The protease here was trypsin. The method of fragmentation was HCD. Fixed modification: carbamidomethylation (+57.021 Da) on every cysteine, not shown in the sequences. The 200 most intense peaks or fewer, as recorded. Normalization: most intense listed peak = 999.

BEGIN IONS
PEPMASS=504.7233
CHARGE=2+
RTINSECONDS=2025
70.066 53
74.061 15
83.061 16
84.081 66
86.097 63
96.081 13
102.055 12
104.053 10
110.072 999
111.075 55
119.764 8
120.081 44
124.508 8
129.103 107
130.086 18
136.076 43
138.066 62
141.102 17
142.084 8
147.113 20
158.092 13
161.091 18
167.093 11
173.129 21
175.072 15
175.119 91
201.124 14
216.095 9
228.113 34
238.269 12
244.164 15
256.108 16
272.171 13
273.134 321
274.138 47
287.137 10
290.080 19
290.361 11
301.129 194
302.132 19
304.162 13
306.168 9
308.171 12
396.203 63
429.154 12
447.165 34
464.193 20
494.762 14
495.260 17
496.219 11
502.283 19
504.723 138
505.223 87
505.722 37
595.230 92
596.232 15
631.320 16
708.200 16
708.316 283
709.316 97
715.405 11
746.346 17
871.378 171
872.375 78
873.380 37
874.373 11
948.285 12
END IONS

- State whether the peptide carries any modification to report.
  No, there is none to report.

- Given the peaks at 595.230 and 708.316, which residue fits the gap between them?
  A difference of 113.086 is observed; it matches leucine or isoleucine (L/I), residue mass 113.084.

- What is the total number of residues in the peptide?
  Its length is 7 residues.

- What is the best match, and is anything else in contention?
  1. HYLMCER (0.99)

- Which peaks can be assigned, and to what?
  Imm-H at 110.072 | b4²⁺ at 273.134 | y5 at 708.316 | b2 at 301.129 | y6 at 871.378 | parent²⁺ at 504.723 | y5 13C at 709.316 | y4 at 595.230 | y1 at 175.119 | parent²⁺ 13C at 505.223 | y6 13C at 872.375 | b3-H2O at 396.203 | Imm-L/I at 86.097 | Imm-H 13C at 111.075 | Imm-Y at 136.076 | y6 13C2 at 873.380 | parent²⁺ 13C2 at 505.722 | y3-NH3 at 447.165 | y3 at 464.193 | b2 13C at 302.132 | int CE at 290.080 | y4 13C at 596.232 | y2 at 304.162 | y1-NH3 at 158.092 | Imm-E at 102.055 | Imm-M at 104.053 | y2-NH3 at 287.137